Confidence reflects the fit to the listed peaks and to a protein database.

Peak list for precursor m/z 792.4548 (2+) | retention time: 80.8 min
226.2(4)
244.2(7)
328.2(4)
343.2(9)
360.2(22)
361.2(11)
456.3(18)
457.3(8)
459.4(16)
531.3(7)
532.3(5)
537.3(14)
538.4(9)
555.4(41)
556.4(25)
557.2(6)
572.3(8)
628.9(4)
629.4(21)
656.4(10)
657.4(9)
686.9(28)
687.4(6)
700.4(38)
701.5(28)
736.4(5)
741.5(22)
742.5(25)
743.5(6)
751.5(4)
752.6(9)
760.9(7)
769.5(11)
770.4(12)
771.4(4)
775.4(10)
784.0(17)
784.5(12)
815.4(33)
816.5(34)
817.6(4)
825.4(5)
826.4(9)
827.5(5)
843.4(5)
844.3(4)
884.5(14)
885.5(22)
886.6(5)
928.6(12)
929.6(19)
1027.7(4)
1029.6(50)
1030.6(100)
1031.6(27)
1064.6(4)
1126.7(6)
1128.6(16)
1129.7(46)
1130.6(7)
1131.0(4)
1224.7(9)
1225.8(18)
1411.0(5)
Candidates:
* IVDKVTIDQLVGGAR, probability 0.99
Mods: none
Monoisotopic mass: 1582.9043 Da
Precursor error: -5.8 ppm
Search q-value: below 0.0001
Protein match: Citrate synthase (AB1Y20_017497, A0AB34JKF2)
Position in protein: 60-74
Measured neutral mass: 1582.895 Da
Order not shown by the fragments: I1-D3, G12-R15
Peak labels:
m/z 328.2: b3+
m/z 343.2: y4-NH3+
m/z 360.2: y4+
m/z 456.3: b4+
m/z 459.4: y5+
m/z 537.3: b5-H2O+
m/z 555.4: b5+
m/z 572.3: y6+
m/z 628.9: y12++
m/z 656.4: b6+
m/z 700.4: y7+
m/z 741.5: a7+
m/z 751.5: b7-H2O+
m/z 752.6: b7-NH3+
m/z 769.5: b7+
m/z 815.4: y8+
m/z 884.5: b8+
m/z 928.6: y9+
m/z 1029.6: y10+
m/z 1128.6: y11+
m/z 1224.7: b11+

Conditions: The biological source of the sample is Prymnesium parvum. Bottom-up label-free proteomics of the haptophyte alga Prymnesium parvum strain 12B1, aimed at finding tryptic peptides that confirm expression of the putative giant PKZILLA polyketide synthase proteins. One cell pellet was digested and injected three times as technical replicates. Sample conditions: strain: 12B1; material: lyophilized cell pellet; extract: tryptic peptides (urea/SDS lysate). The digesting enzyme was trypsin. These are CID spectra acquired on Orbitrap Fusion. Low-resolution MS/MS; allow 0.5 m/z on fragment masses.